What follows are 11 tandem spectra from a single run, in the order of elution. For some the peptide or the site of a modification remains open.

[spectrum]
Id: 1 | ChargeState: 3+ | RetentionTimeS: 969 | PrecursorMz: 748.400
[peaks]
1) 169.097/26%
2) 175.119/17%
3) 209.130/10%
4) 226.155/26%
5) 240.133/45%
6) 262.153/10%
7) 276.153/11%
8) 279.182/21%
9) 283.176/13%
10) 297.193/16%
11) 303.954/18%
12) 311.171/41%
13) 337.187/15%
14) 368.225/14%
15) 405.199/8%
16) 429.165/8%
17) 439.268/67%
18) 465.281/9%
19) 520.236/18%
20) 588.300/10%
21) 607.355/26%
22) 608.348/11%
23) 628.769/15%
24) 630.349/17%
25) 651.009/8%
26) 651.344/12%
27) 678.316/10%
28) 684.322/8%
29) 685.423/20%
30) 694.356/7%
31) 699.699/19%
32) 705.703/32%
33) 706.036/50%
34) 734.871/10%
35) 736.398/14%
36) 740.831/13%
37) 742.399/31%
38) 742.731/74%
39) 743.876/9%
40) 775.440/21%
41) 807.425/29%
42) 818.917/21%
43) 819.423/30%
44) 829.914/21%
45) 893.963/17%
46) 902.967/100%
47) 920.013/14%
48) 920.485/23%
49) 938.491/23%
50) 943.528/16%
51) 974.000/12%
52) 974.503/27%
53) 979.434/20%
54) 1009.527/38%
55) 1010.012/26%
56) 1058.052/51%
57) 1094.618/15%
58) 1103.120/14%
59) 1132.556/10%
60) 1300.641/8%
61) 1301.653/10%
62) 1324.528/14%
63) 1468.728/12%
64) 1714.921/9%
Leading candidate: no peptide assigned

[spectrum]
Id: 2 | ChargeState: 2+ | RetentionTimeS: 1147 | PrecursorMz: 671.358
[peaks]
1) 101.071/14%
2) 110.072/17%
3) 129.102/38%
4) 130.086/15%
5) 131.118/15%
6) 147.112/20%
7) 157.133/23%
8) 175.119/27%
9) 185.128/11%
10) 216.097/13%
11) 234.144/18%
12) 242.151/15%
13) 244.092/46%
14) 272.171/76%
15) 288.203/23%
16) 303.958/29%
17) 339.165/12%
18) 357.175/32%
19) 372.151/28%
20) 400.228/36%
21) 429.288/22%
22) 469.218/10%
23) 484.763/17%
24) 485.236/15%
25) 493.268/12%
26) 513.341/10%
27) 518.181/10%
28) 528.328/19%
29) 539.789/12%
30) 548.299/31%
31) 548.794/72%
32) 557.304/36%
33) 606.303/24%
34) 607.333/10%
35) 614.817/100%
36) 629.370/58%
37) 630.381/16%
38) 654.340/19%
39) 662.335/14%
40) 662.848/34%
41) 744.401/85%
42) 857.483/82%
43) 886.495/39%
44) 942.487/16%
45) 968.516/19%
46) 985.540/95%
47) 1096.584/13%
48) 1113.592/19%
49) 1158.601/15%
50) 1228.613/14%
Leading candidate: IN[Deamidated]QQLDTKQPR 99%
Calculated mass: 1340.7048 Da
Marked peaks: {"imm(Q)": 101.071, "y1": 175.119, "N[Deamidated]Q-CO internal": 216.097, "QL internal": 242.151, "N[Deamidated]Q internal": 244.092, "y2": 272.171, "b3-H2O": 339.165, "b3": 357.175, "N[Deamidated]QQ internal": 372.151, "y3": 400.228, "y8-NH3(2+)": 484.763, "b4": 485.236, "y8(2+)": 493.268, "y4": 528.328, "y9-H2O(2+)": 548.299, "y9-NH3(2+)": 548.794, "y9(2+)": 557.304, "y10-NH3(2+)": 606.303, "y10(2+)": 614.817, "y5": 629.370, "prec-NH3(2+)": 662.848, "y6": 744.401, "y7": 857.483, "b8": 942.487, "y8-NH3": 968.516, "y8": 985.540, "y9-NH3": 1096.584, "y9": 1113.592, "y10": 1228.613}

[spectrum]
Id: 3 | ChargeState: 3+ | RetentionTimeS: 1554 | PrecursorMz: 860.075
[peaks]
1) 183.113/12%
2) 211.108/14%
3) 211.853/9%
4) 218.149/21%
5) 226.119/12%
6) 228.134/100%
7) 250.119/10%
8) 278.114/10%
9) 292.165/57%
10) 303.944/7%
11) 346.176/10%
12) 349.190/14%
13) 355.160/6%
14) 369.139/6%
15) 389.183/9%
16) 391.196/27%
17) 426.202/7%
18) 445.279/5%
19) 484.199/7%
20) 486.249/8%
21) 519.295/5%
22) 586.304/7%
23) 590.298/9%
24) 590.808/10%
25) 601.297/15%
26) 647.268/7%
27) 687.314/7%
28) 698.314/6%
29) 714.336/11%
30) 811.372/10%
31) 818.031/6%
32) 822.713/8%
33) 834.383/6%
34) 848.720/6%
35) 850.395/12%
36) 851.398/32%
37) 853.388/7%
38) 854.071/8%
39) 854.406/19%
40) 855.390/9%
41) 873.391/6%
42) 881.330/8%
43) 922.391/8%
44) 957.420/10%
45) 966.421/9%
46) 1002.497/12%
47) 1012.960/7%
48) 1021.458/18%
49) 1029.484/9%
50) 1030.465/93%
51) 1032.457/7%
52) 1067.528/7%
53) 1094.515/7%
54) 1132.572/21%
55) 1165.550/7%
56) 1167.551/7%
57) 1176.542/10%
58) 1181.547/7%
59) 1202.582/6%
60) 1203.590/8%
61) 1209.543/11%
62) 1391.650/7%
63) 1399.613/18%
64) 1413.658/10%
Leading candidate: LNYKPQEEYPDLSKHNNHMAK, carrying a sodium ion in place of a proton (+21.982 Da) at an undetermined site 90%
Marked peaks: {"b2-NH3": 211.108, "y2": 218.149, "PQ internal": 226.119, "b2": 228.134, "NY-CO internal": 250.119, "NY internal": 278.114, "YK internal": 292.165, "y3": 349.190, "PQE internal": 355.160, "b3": 391.196, "y7(2+)": 426.202, "y4": 486.249, "b4": 519.295, "y10(2+)": 590.298, "PQEEY internal": 647.268, "y6": 714.336, "y7": 851.398, "y14(2+)": 853.388, "prec-H2O(3+)": 854.071, "prec-NH3(3+)": 854.406, "b8": 1002.497, "y17-H2O(2+)": 1021.458, "y17(2+)": 1030.465, "y18(2+)": 1094.515, "b9": 1165.550, "b11": 1399.613, "y12": 1413.658}

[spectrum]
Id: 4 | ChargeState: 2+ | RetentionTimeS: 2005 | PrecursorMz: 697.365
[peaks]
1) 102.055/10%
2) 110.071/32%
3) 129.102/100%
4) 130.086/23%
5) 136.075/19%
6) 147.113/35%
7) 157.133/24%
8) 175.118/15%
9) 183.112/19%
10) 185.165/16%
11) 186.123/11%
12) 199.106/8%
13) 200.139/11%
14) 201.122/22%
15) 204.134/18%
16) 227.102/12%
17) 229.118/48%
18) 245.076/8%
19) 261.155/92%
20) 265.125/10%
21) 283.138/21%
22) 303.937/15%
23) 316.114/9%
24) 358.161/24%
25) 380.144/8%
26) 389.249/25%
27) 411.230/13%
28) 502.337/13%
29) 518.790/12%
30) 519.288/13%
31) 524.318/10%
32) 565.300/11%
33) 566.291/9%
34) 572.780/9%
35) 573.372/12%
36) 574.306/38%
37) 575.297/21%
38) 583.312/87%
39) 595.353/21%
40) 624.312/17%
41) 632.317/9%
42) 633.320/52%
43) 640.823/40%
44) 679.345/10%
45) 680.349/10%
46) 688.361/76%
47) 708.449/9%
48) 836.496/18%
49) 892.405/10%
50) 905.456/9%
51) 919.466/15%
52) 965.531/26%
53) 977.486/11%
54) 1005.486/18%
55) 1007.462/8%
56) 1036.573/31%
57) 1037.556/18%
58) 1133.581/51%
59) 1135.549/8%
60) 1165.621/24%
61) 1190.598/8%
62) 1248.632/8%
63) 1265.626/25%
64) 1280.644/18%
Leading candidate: not identified

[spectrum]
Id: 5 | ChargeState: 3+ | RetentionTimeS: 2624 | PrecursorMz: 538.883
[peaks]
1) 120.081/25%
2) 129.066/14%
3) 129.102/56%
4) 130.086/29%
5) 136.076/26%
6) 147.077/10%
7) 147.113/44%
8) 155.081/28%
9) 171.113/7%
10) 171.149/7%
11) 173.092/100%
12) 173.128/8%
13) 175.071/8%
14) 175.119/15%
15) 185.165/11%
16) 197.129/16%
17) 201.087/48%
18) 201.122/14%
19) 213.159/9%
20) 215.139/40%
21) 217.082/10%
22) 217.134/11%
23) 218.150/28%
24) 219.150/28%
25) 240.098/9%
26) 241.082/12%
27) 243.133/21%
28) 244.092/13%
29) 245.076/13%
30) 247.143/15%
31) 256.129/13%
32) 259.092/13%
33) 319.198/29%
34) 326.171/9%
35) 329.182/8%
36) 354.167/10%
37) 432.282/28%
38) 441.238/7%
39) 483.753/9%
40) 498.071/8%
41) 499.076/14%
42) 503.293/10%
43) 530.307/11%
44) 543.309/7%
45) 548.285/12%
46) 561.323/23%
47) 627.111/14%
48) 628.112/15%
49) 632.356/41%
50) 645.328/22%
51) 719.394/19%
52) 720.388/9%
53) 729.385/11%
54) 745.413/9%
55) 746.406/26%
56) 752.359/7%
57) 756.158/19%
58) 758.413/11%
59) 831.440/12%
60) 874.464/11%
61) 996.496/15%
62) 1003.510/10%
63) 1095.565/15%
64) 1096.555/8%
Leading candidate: AEDEEEINAELTAK and an iron(III) ion in place of three protons (+52.911 Da), position not fixed by the fragments 90%
Marked peaks: {"y1-H2O": 129.102, "y1-NH3": 130.086, "y1": 147.113, "a2": 173.092, "LT-H2O internal": 197.129, "b2": 201.087, "y2-NH3": 201.122, "LT internal": 215.139, "ED-CO internal": 217.082, "y2": 218.150, "EE-H2O internal": 241.082, "EI internal": 243.133, "ED internal": 245.076, "EE internal": 259.092, "y3": 319.198, "y4": 432.282, "b4": 498.071, "y5-H2O": 543.309, "y5": 561.323, "b5": 627.111, "y6": 632.356, "y7-NH3": 729.385, "y7": 746.406, "b6": 756.158}

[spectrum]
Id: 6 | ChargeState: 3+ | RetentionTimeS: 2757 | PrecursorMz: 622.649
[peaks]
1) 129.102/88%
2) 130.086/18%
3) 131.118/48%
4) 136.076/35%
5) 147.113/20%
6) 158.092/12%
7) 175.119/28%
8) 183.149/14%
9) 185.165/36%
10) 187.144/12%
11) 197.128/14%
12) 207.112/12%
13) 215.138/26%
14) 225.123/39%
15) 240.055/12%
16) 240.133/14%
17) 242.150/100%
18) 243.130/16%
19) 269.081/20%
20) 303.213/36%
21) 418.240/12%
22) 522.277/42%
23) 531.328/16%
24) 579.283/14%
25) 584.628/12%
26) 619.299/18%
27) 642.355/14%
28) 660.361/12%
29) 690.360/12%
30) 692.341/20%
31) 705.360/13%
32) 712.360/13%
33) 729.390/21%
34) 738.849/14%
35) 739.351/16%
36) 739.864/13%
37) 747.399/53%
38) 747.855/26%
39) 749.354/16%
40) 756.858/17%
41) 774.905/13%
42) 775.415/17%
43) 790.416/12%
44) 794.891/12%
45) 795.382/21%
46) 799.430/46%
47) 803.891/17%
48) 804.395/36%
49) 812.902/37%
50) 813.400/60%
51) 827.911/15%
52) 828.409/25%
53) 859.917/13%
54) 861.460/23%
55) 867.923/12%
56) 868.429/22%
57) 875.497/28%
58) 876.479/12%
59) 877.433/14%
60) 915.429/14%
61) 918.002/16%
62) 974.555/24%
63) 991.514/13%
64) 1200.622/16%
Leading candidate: IQLELNQVKSEIDRK with an iron(III) ion in place of three protons (+52.911 Da); the site is not settled 90%
Marked peaks: {"y1-H2O": 129.102, "y1-NH3": 130.086, "y1": 147.113, "b2-NH3": 225.123, "b2": 242.150, "y2": 303.213, "y3": 418.240, "y4": 531.328, "y5-H2O": 642.355, "y5": 660.361, "y6-H2O": 729.390, "y6": 747.399, "y12-NH3(2+)": 747.855, "y13-H2O(2+)": 803.891, "y13-NH3(2+)": 804.395, "y13(2+)": 812.902, "y13(2+) 13C": 813.400, "y14-H2O(2+)": 867.923, "y14-NH3(2+)": 868.429, "y7": 875.497, "y8": 974.555}

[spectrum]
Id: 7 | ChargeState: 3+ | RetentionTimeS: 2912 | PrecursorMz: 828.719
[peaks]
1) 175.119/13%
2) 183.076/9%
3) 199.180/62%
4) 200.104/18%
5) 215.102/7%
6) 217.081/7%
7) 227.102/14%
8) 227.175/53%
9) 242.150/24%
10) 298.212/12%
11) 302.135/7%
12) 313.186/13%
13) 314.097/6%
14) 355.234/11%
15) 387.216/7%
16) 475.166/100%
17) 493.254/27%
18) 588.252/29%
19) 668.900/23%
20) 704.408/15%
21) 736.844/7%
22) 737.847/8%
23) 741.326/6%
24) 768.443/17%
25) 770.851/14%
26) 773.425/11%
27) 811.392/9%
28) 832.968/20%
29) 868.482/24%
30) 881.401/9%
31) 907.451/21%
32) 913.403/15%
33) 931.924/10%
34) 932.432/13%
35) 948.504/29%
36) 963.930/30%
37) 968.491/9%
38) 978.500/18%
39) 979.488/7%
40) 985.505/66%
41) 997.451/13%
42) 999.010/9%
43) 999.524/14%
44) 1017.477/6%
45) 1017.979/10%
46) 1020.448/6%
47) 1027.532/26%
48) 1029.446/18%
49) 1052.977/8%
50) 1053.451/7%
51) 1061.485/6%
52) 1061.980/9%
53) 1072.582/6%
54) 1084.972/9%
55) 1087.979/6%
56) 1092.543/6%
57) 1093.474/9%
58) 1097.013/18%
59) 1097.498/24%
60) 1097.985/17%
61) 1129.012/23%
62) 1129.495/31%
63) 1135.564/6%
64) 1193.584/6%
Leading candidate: ILAQMTGTEYM[Oxidation]QDPDEEALRR via the M+1 peak 80%; else ILAQ[Deamidated]MTGTEYM[Oxidation]QDPDEEALRR 10%
The 1 Da shift has two readings: isotope or deamidation.
Marked peaks (best match): {"y1": 175.119, "a2": 199.180, "b2": 227.175, "b3": 298.212, "LAQ internal": 313.186, "y6(2+)": 387.216, "y8(2+)": 493.254, "y6": 773.425, "y15-CH4SO(2+)": 881.401, "y15(2+)": 913.403, "y16-CH4SO(2+)": 931.924, "y16-CH4SO(2+) 13C": 932.432, "y16(2+)": 963.930, "y8": 985.505, "y17-CH4SO(2+)": 997.451, "y17-H2O(2+)": 1020.448, "y17(2+)": 1029.446, "y18-CH4SO(2+)": 1061.485, "y18-CH4SO(2+) 13C": 1061.980, "y18-NH3(2+)": 1084.972, "y18(2+)": 1093.474}

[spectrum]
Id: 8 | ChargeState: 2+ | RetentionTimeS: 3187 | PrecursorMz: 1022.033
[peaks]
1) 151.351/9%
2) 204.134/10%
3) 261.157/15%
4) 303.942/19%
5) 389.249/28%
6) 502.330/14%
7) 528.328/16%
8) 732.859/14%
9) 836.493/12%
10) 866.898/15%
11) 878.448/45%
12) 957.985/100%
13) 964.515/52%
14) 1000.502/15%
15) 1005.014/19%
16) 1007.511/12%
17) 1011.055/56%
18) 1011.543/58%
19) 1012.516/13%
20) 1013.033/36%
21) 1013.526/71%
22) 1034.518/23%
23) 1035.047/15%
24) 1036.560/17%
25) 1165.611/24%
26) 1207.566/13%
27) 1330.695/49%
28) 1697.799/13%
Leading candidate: not identified

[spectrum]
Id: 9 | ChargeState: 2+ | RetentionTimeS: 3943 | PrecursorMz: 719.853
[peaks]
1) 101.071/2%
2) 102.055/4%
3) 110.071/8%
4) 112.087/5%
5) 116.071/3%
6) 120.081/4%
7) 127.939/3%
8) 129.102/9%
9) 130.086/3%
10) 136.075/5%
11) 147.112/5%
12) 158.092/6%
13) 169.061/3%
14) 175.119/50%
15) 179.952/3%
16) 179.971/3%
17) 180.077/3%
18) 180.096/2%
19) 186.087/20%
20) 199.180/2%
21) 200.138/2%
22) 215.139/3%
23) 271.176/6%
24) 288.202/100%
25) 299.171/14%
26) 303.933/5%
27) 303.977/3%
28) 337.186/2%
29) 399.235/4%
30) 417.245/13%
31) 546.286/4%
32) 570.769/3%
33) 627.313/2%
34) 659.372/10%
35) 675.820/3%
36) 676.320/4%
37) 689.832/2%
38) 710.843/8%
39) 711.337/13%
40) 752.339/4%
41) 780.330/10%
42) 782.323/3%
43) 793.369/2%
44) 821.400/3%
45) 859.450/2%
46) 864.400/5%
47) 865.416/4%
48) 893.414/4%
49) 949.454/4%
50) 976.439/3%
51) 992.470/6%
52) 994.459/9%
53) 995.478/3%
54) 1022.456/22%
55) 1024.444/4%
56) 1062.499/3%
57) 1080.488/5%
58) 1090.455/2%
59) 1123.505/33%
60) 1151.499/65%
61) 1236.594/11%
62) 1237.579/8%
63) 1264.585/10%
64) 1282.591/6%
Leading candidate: ANLMQAEIEELR + a sodium ion in place of a proton (+21.982 Da) (site open) 90%
Marked peaks: {"imm(Q)": 101.071, "imm(E)": 102.055, "imm(R-NH3)": 112.087, "a2": 158.092, "b2-NH3": 169.061, "y1": 175.119, "b2": 186.087, "a3": 271.176, "y2": 288.202, "b3": 299.171, "y3-H2O": 399.235, "y3": 417.245, "y4": 546.286, "y9(2+)": 570.769, "y10(2+)": 627.313, "y5": 659.372, "y11-NH3(2+)": 675.820, "y11-NH3(2+) 13C": 676.320, "prec-H2O(2+)": 710.843, "prec-NH3(2+)": 711.337, "a7": 752.339, "b7": 780.330, "y6-NH3": 793.369, "y7-NH3": 864.400, "a8": 865.416, "b8": 893.414, "y8-NH3": 992.470, "a9": 994.459, "b9": 1022.456, "y9-NH3": 1123.505, "b10": 1151.499, "y10-NH3": 1236.594, "b11": 1264.585}

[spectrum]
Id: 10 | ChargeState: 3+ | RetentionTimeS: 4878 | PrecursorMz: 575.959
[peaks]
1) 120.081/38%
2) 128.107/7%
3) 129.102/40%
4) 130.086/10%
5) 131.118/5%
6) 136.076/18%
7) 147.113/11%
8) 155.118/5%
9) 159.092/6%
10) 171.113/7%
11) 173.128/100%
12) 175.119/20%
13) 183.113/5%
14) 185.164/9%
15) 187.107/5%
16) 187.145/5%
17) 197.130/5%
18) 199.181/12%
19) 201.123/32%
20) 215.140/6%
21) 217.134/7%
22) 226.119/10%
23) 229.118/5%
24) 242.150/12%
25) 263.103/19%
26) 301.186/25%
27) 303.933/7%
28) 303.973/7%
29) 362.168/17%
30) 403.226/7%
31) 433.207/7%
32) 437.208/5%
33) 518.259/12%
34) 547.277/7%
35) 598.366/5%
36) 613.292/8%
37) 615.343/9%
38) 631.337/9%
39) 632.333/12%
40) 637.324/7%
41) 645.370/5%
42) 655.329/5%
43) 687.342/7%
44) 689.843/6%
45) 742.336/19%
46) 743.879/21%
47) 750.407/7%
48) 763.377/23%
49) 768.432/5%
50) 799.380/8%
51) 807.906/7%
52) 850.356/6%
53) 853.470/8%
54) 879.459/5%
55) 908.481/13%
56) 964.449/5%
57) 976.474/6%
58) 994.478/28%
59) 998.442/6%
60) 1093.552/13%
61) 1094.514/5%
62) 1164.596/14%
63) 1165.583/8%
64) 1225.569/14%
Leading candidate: TVFDVAVDELSLNPGK with a sodium ion in place of a proton (+21.982 Da) (unlocalised) 90%
Marked peaks: {"imm(F)": 120.081, "y1-H2O": 129.102, "y1-NH3": 130.086, "y1": 147.113, "VA internal": 171.113, "a2": 173.128, "b2-H2O": 183.113, "y2-NH3": 187.107, "b2": 201.123, "FD internal": 263.103, "y3": 301.186, "VFD internal": 362.168, "FDVA internal": 433.207, "y10(2+)": 547.277, "y6": 615.343, "y12(2+)": 632.333, "y13(2+)": 689.843, "y14(2+)": 763.377, "y8": 879.459, "y9-H2O": 976.474, "y9": 994.478, "b9": 998.442, "y10": 1093.552, "y11": 1164.596}

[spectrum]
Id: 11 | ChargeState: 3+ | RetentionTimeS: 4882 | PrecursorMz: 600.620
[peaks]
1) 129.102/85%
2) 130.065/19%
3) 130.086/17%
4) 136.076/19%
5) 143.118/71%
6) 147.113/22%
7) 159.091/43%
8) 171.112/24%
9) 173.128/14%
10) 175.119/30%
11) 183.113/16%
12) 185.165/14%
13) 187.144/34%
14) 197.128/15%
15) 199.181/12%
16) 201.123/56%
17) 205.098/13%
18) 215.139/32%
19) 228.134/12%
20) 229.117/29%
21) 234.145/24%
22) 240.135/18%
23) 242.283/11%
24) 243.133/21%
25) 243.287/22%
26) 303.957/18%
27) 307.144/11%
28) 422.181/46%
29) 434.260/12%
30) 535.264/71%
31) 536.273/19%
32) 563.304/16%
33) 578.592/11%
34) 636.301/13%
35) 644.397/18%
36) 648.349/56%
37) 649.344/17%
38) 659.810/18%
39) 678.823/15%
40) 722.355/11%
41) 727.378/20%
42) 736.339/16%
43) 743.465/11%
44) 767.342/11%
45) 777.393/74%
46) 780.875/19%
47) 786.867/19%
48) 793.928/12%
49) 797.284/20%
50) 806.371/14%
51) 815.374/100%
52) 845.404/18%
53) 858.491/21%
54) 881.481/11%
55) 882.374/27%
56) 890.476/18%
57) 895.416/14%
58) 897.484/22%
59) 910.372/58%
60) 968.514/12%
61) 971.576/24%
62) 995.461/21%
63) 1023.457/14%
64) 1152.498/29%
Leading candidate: GLGTDEDSLIEIIC[Carbamidomethyl]SR and a sodium ion in place of a proton (+21.982 Da), position not fixed by the fragments 90%
Marked peaks: {"a2": 143.118, "b2": 171.112, "SL-CO internal": 173.128, "y1": 175.119, "SL-H2O internal": 183.113, "SL internal": 201.123, "IE-CO internal": 215.139, "b3": 228.134, "IE internal": 243.133, "y3": 422.181, "y4": 535.264, "y5": 648.349, "y11(2+)": 678.823, "y12(2+)": 736.339, "y6": 777.393, "y13(2+)": 786.867, "b8": 797.284, "y14-H2O(2+)": 806.371, "y14(2+)": 815.374, "a9": 882.374, "y7": 890.476, "b9": 910.372, "a10": 995.461, "b10": 1023.457, "b11": 1152.498}

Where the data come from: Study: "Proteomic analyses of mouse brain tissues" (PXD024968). Source organism: Mus musculus. Protease: trypsin. Precursors were fragmented using HCD; instrument: Q Exactive HF.